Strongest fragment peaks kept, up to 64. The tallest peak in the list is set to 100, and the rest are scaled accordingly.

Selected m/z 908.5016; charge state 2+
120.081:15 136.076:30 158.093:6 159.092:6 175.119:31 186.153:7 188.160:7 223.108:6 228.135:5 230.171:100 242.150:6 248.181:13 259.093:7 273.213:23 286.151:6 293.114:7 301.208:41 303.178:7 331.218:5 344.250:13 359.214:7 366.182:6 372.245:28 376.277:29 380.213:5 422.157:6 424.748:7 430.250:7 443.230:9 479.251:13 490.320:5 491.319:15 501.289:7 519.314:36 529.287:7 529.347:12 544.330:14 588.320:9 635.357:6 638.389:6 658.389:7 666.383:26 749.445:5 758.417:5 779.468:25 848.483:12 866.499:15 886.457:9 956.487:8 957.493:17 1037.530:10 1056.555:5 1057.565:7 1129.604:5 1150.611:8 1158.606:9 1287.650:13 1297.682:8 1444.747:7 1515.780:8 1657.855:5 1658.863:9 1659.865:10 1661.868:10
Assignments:
y1 175.12
y2 303.18
y4 529.35
y5 658.39
y8 1037.53
y9 1150.61
y10 1297.68
y11 1444.75
y12 1515.78
b1 301.21
b2 372.25
b3 519.31
b4 666.38
b5 779.47
b6 866.50
b8 1158.61
b9 1287.65
y1-NH3 158.09
y2-NH3 286.15
b6-H2O 848.48
a1 273.21
a2 344.25
a3 491.32
a4 638.39
int LQ 242.15
int EE 259.09
int YE 293.11
int AFF 366.18
int YEE 422.16
Imm-F 120.08
Imm-Y 136.08
intact tag 230.17
Top hit: [TMT6plex]-AAFFLSYEELLQR
How sure: 99%
Precursor error: +6.4 ppm | Share of listed intensity explained: 67% | Cleavages seen: 10 of 12 | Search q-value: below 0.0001 | Measured neutral mass: 1814.989 Da | Residues whose order the peaks leave open: Y7-E8

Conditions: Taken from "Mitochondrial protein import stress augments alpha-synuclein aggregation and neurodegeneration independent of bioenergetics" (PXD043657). Species sampled: Mus musculus. Cleavage enzyme: trypsin. Acquisition instrument: Orbitrap Fusion Lumos.